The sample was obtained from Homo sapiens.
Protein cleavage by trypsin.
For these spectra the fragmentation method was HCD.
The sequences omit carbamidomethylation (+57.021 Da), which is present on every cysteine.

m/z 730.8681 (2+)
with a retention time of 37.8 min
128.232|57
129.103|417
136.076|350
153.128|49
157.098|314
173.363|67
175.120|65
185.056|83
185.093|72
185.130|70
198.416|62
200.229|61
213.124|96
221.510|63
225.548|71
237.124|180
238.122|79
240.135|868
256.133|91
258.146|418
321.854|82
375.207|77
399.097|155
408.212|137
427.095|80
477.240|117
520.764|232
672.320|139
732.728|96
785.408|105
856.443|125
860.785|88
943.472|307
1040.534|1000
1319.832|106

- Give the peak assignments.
  129.103 (a(2)); 136.076 (imm. Y); 157.098 (b(2)); 185.093 (int PS); 185.130 (int AL); 240.135 (b(3)-H2O); 258.146 (b(3)); 408.212 (y(4)); 520.764 (y(10)^2); 672.320 (y(6)); 785.408 (y(7)); 856.443 (y(8)); 943.472 (y(9)); 1040.534 (y(10))

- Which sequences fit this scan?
  GVTYPSALTYSSSK
Probability: 99%

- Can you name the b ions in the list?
  b2 and b3.